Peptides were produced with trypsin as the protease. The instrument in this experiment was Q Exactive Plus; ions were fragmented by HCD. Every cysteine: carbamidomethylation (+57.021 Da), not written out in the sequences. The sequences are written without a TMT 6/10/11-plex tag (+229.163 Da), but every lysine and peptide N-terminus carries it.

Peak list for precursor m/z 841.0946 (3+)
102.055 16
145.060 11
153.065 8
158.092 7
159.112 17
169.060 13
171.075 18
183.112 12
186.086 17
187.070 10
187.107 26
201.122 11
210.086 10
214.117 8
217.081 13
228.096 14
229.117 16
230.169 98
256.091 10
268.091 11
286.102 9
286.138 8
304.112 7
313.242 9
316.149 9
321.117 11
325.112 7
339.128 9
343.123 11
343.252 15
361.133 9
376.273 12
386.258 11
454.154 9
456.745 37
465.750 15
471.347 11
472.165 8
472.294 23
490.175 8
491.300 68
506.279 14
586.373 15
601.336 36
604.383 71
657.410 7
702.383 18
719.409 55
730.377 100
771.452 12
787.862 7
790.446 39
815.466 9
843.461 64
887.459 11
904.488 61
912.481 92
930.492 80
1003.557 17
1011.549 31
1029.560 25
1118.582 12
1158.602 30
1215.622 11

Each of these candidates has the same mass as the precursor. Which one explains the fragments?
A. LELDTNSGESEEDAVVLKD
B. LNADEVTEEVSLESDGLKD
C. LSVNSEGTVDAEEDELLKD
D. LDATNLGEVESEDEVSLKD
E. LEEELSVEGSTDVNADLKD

Best fit: E

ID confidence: confident, 99%
Assigned peaks: 102.06: immonium E; 145.06: internal GS; 158.09: internal NA-CO; 159.11: internal SV-CO; 169.06: internal EG-H2O; 183.11: internal LS-H2O; 186.09: internal NA; 187.07: internal EG; 187.11: internal SV; 201.12: internal LS; 214.12: internal VN; 217.08: internal TD; 229.12: internal VE; 230.17: whole tag; 286.10: internal STD-H2O; 286.14: internal VEG; 304.11: internal STD; 316.15: internal SVE; 343.25: b1; 361.13: internal GSTD; 471.35: internal LK; 472.29: b2; 491.30: y2; 586.37: y3-H2O; 601.34: b3; 604.38: y3; 657.41: internal ADLK; 702.38: y4-NH3; 719.41: y4; 730.38: b4; 790.45: y5; 815.47: a5; 843.46: b5; 887.46: y6-NH3; 904.49: y6; 912.48: b6-H2O; 930.49: b6; 1003.56: y7; 1011.55: b7-H2O; 1029.56: b7; 1118.58: y8; 1158.60: b8; 1215.62: b9